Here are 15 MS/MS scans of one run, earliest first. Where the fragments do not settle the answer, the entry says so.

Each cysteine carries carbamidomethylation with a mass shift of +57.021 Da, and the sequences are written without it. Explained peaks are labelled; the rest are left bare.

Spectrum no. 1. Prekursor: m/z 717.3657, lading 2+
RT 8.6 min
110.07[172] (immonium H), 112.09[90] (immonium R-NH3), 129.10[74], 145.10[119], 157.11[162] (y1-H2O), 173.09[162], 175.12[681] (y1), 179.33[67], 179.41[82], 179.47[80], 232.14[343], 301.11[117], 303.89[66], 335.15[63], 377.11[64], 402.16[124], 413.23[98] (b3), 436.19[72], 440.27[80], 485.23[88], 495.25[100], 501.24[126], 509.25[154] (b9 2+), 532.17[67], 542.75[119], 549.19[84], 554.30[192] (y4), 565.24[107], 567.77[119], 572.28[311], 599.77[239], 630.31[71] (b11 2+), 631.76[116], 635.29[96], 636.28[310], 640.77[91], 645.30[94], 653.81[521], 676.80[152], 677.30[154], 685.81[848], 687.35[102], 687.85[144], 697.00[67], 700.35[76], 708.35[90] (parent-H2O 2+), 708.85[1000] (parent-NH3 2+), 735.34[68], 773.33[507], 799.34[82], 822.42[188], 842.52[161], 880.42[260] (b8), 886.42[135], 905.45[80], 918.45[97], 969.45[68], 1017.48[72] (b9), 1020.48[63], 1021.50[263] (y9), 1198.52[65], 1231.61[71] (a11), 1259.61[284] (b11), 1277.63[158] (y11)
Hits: {"RQQPGPSEHIER": "very likely, 90%"}
Calculated mass: 1432.7171 Da
Precursor error: -0.2 ppm
Cleavages seen: 5 of 11
Protein: Vasodilator-stimulated phosphoprotein (VASP, P50552)
Location: 143-154
Residues the ladder does not order: P4-E8, I10-E11
Probable second peptide in the scan: TANDM(+15.99)IHAENM(+15.99)R, 2+, precursor 717.81. Ions: b2 at 173.09, b4 at 402.16, y3 at 436.19, b5 at 549.19, y4 at 565.24, y5 at 636.28, y6 at 773.33, b7 at 799.34, y7 at 886.42

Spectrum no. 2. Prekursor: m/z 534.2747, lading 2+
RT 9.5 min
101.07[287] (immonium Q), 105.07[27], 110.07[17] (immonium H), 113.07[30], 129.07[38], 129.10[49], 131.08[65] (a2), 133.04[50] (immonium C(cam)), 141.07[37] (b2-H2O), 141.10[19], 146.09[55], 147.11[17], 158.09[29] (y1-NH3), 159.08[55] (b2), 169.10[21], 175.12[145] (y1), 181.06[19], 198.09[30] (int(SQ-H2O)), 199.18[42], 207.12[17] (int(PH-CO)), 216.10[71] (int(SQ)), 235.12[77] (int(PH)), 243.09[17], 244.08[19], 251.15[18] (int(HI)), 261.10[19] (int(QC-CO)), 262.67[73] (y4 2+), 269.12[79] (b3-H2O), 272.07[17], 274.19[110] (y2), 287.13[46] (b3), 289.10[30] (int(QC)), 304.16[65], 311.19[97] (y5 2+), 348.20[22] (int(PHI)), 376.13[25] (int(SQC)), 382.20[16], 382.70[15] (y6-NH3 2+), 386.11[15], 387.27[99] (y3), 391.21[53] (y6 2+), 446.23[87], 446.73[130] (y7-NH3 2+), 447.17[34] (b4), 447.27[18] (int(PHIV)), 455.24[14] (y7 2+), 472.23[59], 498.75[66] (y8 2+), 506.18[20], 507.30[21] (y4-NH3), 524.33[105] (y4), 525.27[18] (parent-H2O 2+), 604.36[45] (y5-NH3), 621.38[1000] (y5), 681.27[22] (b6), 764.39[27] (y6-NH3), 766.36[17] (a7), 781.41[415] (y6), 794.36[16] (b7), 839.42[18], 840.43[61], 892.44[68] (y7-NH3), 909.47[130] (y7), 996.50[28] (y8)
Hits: {"ASQCPHIVR": "near certain, 99%"}
Calculated mass: 1066.5342 Da
Precursor error: +0.6 ppm
Cleavages seen: 8 of 8
Protein: MAP kinase-activated protein kinase 2 (MAPKAPK2, P49137)
Location: 111-119
Residues the ladder does not order: none

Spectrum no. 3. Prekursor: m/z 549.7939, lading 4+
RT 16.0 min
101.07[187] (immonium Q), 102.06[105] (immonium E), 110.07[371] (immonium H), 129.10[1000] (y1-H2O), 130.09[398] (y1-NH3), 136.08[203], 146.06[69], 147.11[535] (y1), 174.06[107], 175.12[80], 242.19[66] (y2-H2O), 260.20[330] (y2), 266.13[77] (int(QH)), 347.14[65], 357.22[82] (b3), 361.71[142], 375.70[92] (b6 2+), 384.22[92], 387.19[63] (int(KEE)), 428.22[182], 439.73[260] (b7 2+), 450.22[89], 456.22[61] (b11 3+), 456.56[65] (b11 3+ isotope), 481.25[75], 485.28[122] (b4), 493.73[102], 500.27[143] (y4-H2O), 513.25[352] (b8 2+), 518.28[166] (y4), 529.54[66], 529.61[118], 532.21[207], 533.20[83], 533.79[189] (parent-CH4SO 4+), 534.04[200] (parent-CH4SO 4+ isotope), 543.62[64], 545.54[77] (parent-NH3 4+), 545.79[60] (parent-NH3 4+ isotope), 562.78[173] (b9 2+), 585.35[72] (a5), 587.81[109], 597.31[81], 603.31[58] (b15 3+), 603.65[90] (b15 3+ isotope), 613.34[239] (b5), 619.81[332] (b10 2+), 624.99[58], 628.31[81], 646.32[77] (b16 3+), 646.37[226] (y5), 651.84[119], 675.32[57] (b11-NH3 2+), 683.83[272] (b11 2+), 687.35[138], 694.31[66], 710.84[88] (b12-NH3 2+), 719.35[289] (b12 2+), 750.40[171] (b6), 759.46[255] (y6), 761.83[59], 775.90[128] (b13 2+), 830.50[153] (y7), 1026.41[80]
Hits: {"RTVQQHQM(+15.99)VNQALKEEIK": "near certain, 99%"}
Calculated mass: 2195.1481 Da
Precursor error: -0.7 ppm
Cleavages seen: 15 of 17
Protein: BolA-like protein 3 (BOLA3, Q53S33)
Location: 76-93
Residues the ladder does not order: R1-V3

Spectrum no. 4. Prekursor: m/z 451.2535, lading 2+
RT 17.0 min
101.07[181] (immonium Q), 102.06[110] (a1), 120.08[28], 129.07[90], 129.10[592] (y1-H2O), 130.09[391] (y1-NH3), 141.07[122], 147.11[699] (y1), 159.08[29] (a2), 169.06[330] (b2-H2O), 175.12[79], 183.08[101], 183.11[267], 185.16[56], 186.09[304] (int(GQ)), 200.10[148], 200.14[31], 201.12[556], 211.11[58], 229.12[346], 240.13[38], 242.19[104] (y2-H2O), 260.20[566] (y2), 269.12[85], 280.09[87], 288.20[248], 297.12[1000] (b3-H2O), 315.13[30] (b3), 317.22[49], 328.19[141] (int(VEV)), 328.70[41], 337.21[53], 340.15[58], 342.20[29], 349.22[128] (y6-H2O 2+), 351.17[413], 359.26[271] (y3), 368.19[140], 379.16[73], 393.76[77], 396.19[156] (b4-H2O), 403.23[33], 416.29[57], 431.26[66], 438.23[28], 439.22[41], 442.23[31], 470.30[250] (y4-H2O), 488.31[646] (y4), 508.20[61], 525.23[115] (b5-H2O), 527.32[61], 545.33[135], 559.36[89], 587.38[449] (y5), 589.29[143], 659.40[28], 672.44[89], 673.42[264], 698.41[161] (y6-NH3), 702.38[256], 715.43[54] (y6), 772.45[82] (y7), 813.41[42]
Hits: {"EGQVEVLK": "near certain, 99%"}
Calculated mass: 900.4916 Da
Precursor error: +0.9 ppm
Cleavages seen: 7 of 7
Protein: Caveolae-associated protein 1 (CAVIN1, Q6NZI2)
Location: 330-337
Residues the ladder does not order: none
Probable second peptide in the scan: DLLKANVK, 2+, precursor 450.78. Ions: b2 at 229.12, b3 at 342.20, y4 at 431.26, y5 at 559.36, y6 at 672.44

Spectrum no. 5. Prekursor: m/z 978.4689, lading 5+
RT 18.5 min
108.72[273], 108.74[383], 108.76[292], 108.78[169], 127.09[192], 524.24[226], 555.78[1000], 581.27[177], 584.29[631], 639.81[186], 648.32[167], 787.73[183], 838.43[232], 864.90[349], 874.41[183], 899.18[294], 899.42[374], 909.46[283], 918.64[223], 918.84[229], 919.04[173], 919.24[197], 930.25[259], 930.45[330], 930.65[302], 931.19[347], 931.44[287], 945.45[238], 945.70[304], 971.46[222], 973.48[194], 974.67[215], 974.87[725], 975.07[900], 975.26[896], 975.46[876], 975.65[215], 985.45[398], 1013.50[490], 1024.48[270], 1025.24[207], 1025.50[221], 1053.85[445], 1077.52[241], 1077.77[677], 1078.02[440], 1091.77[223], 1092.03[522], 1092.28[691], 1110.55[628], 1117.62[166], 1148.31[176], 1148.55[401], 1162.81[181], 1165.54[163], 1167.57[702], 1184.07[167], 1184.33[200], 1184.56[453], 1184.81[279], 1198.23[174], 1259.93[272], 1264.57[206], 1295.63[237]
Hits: unassigned

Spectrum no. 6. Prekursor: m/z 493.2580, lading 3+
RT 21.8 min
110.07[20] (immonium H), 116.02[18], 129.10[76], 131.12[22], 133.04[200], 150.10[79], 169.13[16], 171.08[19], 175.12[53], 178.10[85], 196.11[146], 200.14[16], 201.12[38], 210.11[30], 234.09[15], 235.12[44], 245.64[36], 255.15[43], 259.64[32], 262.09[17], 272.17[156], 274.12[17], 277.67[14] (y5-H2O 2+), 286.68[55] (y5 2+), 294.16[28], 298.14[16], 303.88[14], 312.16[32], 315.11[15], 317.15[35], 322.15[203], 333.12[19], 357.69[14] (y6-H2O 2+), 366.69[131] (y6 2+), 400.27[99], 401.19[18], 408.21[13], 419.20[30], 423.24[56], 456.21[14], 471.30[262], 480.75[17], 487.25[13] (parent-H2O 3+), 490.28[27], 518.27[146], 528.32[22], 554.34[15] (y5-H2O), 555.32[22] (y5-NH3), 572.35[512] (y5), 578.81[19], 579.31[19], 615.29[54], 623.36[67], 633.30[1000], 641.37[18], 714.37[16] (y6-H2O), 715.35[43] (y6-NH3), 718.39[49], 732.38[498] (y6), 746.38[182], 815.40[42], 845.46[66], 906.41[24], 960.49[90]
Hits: {"LLPGHNNCNPLTK": "toss-up, 60%"}

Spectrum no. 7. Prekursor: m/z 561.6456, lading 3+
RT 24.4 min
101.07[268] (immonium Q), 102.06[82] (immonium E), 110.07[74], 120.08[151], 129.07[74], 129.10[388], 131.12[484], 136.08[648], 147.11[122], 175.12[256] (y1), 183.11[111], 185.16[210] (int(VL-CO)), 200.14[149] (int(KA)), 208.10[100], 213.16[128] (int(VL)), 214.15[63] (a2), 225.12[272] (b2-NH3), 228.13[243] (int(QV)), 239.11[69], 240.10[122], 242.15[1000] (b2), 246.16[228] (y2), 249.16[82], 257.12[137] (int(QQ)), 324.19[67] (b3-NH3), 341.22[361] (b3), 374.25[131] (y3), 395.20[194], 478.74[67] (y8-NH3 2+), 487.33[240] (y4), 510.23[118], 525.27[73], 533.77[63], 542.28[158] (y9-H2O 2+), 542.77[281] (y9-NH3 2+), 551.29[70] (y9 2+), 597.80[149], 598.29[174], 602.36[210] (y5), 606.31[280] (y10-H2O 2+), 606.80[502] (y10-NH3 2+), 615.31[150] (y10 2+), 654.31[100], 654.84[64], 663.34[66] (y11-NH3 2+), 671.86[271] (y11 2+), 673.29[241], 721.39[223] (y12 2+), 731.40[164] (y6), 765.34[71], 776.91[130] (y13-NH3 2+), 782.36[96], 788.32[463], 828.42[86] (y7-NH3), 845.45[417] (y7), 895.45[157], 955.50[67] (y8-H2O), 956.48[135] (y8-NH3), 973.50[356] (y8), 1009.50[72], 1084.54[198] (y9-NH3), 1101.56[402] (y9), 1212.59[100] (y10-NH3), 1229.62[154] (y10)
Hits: {"IQVLQQQNEDLKAR": "near certain, 99%"}
Calculated mass: 1681.9111 Da
Precursor error: +2.3 ppm
Cleavages seen: 12 of 13
Protein: Microtubule-associated tumor suppressor candidate 2 (MTUS2, Q5JR59)
Location: 1277-1290
Residues the ladder does not order: I1-Q2
Probable second peptide in the scan: DGYDYDGYR, 2+, precursor 562.22. Ions: y3 at 395.20, y4 at 510.23, y5 at 673.29, y6 at 788.32

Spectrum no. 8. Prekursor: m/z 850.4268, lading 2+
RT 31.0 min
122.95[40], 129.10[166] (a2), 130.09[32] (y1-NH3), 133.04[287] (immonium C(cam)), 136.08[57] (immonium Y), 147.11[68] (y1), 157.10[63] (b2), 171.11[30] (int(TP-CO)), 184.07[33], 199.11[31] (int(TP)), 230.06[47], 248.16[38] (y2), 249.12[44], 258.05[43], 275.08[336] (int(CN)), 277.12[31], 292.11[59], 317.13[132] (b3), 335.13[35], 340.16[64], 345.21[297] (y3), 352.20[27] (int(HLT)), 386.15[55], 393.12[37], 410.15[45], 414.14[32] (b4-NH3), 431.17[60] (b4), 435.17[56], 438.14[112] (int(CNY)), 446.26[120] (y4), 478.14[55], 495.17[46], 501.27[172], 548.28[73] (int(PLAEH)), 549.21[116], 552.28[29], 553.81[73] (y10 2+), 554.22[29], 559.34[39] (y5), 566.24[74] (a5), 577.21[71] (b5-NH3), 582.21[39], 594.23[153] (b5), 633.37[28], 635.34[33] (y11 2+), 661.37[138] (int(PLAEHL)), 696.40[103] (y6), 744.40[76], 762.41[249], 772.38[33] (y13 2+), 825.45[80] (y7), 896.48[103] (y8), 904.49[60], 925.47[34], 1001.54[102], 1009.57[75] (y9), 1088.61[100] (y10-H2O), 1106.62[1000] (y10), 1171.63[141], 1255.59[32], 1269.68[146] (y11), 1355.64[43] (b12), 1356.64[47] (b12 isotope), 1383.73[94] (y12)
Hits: {"GVCNYPLAEHLTPTK": "near certain, 99%"}
Calculated mass: 1698.8399 Da
Precursor error: -0.5 ppm
Cleavages seen: 13 of 14
Protein: Bone morphogenetic protein 10 (BMP10, O95393)
Location: 354-368
Residues the ladder does not order: G1-V2

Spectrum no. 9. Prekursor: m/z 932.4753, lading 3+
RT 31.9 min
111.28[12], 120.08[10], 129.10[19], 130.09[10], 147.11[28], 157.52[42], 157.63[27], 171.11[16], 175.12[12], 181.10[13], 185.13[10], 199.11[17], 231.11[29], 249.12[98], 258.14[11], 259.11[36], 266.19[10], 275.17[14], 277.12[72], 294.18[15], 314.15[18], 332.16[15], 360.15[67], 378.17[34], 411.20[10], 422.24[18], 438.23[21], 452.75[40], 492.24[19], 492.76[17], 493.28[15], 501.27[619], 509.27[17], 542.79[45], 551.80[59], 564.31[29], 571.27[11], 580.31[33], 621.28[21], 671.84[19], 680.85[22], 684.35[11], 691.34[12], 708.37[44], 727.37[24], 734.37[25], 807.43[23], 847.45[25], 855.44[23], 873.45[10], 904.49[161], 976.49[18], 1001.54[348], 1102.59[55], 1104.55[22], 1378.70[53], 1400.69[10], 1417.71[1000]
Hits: unassigned

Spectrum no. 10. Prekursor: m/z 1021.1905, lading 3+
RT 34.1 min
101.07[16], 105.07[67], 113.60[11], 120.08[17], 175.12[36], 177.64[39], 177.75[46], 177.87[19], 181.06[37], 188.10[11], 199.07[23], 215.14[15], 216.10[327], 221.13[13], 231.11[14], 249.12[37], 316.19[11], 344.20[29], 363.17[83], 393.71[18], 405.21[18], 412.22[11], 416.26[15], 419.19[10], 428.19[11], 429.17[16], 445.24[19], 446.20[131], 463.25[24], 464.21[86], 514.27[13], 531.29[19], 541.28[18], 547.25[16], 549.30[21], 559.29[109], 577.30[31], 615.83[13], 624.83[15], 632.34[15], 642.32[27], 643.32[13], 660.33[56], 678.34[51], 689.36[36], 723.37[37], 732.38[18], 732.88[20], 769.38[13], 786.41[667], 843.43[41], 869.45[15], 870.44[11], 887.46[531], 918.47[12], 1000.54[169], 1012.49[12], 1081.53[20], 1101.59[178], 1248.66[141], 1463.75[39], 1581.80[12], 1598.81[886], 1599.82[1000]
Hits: not identified

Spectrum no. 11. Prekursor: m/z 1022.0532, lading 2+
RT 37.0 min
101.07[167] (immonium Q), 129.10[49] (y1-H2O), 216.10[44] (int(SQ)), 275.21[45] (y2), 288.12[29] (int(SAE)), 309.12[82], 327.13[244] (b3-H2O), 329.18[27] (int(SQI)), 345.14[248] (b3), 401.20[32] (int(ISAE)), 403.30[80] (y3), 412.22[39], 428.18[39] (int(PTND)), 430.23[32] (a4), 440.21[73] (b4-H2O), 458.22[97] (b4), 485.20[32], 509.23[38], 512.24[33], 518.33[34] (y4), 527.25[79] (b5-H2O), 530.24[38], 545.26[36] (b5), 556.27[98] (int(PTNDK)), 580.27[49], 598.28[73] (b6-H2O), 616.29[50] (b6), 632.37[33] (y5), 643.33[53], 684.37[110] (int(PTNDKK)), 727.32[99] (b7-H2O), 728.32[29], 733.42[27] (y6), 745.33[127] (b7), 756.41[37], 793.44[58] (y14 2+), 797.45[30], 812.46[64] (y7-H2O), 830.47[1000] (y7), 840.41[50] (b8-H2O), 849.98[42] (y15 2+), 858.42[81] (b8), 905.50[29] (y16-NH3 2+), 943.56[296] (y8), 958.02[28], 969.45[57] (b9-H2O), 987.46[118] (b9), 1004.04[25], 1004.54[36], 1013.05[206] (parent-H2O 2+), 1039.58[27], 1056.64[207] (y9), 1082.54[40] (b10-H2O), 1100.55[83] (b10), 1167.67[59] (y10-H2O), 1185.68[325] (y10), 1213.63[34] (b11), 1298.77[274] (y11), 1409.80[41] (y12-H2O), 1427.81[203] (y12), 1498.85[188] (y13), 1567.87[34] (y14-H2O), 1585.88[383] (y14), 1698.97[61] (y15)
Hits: {"ESQISAEIELLPTNDKKK": "near certain, 99%"}
Calculated mass: 2042.0895 Da
Precursor error: +1.1 ppm
Cleavages seen: 14 of 17
Protein: AP-2 complex subunit mu (AP2M1, Q96CW1)
Location: 363-380
Residues the ladder does not order: E1-Q3

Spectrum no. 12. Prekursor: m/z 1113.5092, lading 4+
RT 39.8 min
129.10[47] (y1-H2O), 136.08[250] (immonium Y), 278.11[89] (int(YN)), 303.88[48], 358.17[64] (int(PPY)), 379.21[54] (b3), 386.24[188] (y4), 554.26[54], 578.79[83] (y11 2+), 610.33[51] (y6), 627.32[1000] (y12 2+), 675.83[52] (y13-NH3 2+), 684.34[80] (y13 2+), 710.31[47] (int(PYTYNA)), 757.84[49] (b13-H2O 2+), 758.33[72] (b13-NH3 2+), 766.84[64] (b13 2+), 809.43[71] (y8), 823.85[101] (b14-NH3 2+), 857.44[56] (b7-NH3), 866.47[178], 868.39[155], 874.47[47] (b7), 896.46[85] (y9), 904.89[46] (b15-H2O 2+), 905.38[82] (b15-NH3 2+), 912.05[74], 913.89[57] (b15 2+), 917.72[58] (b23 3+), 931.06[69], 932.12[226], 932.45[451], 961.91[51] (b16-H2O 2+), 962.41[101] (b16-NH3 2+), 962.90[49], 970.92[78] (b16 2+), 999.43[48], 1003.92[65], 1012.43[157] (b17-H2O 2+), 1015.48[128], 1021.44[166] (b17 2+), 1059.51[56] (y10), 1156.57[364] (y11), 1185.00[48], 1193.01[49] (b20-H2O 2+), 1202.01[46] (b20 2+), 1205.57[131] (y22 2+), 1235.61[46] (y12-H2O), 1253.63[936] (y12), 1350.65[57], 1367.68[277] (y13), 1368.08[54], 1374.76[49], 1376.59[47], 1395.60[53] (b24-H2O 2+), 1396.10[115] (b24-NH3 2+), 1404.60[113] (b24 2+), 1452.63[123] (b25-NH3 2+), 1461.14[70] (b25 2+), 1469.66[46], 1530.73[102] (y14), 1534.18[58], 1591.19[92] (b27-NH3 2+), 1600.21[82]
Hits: {"QIHMVHKPDDDTDMYNTPYTYNAGLYNPPYSAQSHPAAK": "very likely, 90%"}
Calculated mass: 4450.0059 Da
Precursor error: +0.4 ppm
Cleavages seen: 18 of 38
Protein: Sorbin and SH3 domain-containing protein 2 (SORBS2, O94875)
Location: 104-142
Residues the ladder does not order: Q1-H3, M4-K7, P8-D13, M14-Y15, P18-T20, Y21-A23, A32-Q33, S34-H35, P36-K39

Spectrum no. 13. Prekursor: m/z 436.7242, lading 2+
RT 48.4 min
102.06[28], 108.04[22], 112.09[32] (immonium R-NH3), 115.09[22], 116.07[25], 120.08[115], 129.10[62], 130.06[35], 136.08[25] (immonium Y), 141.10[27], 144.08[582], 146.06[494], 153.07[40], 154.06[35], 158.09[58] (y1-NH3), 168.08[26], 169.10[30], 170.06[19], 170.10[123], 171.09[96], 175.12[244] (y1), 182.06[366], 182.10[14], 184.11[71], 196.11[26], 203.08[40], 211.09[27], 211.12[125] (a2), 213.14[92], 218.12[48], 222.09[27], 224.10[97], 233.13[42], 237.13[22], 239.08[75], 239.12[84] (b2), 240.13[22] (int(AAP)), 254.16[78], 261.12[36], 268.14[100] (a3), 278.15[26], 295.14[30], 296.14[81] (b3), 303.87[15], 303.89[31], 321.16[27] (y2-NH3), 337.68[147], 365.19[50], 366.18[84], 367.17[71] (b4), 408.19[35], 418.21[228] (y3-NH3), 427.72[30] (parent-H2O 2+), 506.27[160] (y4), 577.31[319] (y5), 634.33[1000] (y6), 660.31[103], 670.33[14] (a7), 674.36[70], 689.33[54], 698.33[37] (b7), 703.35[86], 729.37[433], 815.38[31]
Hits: {"THGAAPYR": "very likely, 90%"}
Calculated mass: 871.4300 Da
Precursor error: +4.3 ppm
Cleavages seen: 4 of 7
Protein: Zinc finger and BTB domain-containing protein 32 (ZBTB32, Q9Y2Y4)
Location: 422-429
Residues the ladder does not order: T1-H2, A5-Y7

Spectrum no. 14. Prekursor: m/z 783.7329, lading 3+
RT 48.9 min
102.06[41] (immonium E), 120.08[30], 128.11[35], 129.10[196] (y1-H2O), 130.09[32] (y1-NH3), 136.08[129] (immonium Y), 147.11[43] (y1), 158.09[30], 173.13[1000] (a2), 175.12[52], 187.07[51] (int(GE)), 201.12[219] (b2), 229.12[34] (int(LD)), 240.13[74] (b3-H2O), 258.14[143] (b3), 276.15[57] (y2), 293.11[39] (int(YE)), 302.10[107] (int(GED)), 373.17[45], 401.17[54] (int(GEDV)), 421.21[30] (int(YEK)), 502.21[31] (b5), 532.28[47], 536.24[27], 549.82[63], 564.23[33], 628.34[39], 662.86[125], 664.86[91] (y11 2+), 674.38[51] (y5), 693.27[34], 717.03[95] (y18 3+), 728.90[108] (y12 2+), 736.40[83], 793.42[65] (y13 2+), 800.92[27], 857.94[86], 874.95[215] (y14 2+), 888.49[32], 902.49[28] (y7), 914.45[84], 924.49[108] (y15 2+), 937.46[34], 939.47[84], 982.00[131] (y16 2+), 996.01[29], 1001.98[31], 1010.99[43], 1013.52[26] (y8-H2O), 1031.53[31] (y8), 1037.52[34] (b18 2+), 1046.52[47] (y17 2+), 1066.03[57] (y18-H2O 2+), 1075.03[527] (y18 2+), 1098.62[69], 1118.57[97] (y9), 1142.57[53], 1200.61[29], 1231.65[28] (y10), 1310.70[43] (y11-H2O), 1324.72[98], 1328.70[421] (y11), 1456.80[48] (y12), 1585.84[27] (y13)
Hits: {"SIGEDVYEKPISELDRLEEK": "near certain, 99%"}
Calculated mass: 2348.1747 Da
Precursor error: +0.9 ppm
Cleavages seen: 15 of 19
Protein: Filamin-A-interacting protein 1 (FILIP1, Q7Z7B0)
Location: 138-157
Residues the ladder does not order: S1-I2, L14-D15, R16-E18

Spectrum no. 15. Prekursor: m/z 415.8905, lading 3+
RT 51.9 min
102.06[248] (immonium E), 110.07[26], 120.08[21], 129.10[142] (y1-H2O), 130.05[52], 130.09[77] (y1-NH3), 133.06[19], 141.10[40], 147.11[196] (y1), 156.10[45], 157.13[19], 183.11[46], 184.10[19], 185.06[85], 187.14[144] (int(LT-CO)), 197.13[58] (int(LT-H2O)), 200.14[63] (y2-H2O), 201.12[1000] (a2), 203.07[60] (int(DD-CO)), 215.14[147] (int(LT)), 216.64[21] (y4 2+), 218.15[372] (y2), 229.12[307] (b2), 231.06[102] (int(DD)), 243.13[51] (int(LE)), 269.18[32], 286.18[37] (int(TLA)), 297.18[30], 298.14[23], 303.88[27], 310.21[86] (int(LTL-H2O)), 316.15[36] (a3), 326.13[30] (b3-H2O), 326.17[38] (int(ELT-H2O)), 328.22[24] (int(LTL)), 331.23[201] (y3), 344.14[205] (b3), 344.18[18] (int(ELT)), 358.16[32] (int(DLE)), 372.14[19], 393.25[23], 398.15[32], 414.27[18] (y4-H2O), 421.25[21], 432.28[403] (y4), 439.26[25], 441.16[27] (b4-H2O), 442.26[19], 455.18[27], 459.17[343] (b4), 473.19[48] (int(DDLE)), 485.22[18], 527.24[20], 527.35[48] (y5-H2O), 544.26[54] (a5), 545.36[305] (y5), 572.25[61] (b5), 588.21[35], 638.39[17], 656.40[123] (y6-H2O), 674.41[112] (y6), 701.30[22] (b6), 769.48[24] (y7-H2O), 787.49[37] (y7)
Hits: {"DIDDLELTLAK": "near certain, 99%"}
Calculated mass: 1244.6500 Da
Precursor error: -0.3 ppm
Cleavages seen: 9 of 10
Residues the ladder does not order: D1-I2

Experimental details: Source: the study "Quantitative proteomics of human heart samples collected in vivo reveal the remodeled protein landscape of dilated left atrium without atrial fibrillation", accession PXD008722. Sample origin: Homo sapiens. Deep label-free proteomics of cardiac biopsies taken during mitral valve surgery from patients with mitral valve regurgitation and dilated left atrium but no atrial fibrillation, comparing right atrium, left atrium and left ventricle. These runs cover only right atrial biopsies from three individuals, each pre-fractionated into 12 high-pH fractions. Protein cleavage by trypsin. Tandem mass spectra were obtained on Q Exactive by means of HCD fragmentation.